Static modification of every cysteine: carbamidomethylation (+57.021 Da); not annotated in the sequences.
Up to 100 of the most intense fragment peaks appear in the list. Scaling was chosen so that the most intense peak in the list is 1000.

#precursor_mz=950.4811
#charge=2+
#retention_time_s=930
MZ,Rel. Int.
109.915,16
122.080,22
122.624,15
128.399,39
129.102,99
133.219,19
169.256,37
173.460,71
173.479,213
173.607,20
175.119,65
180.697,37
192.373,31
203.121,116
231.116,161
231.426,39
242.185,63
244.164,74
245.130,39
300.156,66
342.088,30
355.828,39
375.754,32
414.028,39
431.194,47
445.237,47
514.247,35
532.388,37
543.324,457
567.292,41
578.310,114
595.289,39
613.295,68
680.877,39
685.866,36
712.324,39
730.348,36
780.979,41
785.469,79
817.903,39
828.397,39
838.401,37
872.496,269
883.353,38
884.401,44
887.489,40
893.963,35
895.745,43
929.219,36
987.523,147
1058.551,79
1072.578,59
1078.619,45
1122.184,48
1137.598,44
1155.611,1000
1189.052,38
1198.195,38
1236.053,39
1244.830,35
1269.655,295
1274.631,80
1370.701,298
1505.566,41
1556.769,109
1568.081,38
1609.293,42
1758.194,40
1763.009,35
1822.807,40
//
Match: VMLGETNPADSK[GG]PGTIR, probability 99%
Modified residues: a diglycine remnant of ubiquitin on K12
Precursor mass error: -2.3 ppm
Intensity explained: 60%
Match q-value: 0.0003
Observed mass: 1898.948 Da
Residues the ladder does not order: V1-M2, G4-E5, P13-I16
Identified fragments: 175.12 y1; 203.12 a2; 231.12 b2; 245.13 int(ML); 300.16 int(LGE); 431.19 int(MLGE); 543.32 y5; 578.31 y10++; 613.30 b6-H2O; 785.47 y6; 872.50 y7; 987.52 y8; 1058.55 y9; 1137.60 y10-H2O; 1155.61 y10; 1269.66 y11; 1370.70 y12; 1556.77 y14

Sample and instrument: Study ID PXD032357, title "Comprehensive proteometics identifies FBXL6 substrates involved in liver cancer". Taxon: Mus musculus. Experimental condition: material: liver tissue; health: hepatocellular carcinoma. Digestion enzyme: trypsin. Instrument and fragmentation method: Orbitrap Fusion, HCD.